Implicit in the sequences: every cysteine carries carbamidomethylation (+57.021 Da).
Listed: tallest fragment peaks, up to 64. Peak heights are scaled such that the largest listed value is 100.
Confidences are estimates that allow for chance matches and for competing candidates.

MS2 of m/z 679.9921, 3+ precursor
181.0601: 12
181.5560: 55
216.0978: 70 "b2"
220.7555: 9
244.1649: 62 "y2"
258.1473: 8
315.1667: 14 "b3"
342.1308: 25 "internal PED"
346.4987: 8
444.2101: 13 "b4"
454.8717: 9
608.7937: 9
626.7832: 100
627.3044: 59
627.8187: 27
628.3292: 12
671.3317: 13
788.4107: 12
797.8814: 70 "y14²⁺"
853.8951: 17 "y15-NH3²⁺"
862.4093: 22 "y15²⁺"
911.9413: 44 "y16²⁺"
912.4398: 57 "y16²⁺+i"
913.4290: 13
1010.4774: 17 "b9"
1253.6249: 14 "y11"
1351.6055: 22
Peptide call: SQVEPEDPKSQVEPEDPK
Confidence: 90%
PTMs: none; Calculated mass: 2036.9538 Da; Matched intensity: 53%; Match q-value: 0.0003; Neutral mass: 2036.954 Da

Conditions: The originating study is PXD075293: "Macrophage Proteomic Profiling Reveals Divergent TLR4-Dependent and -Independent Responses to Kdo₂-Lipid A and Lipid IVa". Sample from Mus musculus. Immortalized mouse bone-marrow-derived macrophages were stimulated with hexa-acylated Kdo2-lipid A or tetra-acylated lipid IVa extracellularly, by transfection, or by Pam3CSK4 priming followed by transfection (non-canonical inflammasome stimulation), and profiled by label-free proteomics. These runs are a pilot comparing acyloxyacyl hydrolase (AOAH) knockout and wild-type macrophages under double stimulation with Kdo2-lipid A. Sample conditions: strain: immortalized bone-marrow-derived macrophages (iBMDM); material: cells; genotype: wild type; treatment: Pam3CSK4 priming then transfected Kdo2-lipid A (double stimulation); time: 6 h priming then 24 h transfection. Enzymatic digestion was performed using trypsin. The instrument in this experiment was LTQ Orbitrap Elite; ions were fragmented by HCD.